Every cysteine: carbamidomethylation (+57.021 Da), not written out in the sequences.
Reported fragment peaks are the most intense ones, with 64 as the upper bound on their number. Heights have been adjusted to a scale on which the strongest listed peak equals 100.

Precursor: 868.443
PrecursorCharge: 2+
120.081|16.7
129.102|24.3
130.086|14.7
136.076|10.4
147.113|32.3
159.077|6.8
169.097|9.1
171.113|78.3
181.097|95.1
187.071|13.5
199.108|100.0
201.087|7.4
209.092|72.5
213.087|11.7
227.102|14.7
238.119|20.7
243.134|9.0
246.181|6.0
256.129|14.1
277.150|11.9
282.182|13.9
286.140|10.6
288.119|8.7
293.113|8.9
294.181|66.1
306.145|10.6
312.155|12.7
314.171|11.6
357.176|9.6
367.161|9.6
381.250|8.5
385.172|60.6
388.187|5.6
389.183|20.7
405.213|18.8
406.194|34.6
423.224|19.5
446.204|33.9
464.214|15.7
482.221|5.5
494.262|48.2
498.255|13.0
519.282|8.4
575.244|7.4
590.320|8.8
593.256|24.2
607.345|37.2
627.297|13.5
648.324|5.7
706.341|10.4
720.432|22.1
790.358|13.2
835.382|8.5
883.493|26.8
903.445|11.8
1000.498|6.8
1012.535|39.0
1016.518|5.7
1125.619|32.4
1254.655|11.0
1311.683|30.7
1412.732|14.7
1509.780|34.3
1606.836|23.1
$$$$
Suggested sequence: EPPTGEIEYLLAEFK [confident]
Modified residues: none
Calculated monoisotopic mass: 1734.8716 Da
Matched intensity: 73%
Bonds covered: 14 of 14
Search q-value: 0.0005
Precursor neutral mass: 1734.871 Da
Residues the ladder does not order: none
Explained peaks: {"y1": 147.113, "y2": 294.181, "y3": 423.224, "y4": 494.262, "y5": 607.345, "y6": 720.432, "y7": 883.493, "y8": 1012.535, "y9": 1125.619, "y10": 1254.655, "y11": 1311.683, "y12": 1412.732, "y13": 1509.780, "y14": 1606.836, "b2": 227.102, "b5": 482.221, "y1-H2O": 129.102, "y1-NH3": 130.086, "y3-H2O": 405.213, "y3-NH3": 406.194, "y5-NH3": 590.320, "y8-NH3++": 498.255, "b2-H2O": 209.092, "b3-H2O": 306.145, "b5-H2O": 464.214, "b6-H2O": 593.256, "b7-H2O": 706.341, "b8-H2O": 835.382, "a2": 199.108, "internal TG": 159.077, "internal GE": 187.071, "internal AE": 201.087, "internal PTG-H2O": 238.119, "internal EI": 243.134, "internal PTG": 256.129, "internal TGE": 288.119, "internal EY": 293.113, "internal LAE": 314.171, "internal PTGE": 385.172, "internal IEYL": 519.282, "internal PTGEIE": 627.297, "F immonium": 120.081, "Y immonium": 136.076}

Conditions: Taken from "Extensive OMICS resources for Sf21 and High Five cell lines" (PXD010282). Species in the dataset: Spodoptera frugiperda and Trichoplusia ni. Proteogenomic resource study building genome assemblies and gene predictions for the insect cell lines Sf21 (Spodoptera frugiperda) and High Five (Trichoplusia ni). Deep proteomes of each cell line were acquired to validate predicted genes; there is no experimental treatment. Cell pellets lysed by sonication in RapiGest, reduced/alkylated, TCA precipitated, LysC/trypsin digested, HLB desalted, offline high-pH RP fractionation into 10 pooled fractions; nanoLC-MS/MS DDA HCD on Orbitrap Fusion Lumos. The sample: strain: Sf21; material: cells; extract: tryptic peptides, high pH reversed-phase prefractionated; method: MaxQuant Andromeda peak list, HCD FTMS. enzyme=trypsin. Multiply charged fragments may be listed at their singly charged m/z, since the data were charge-deconvoluted.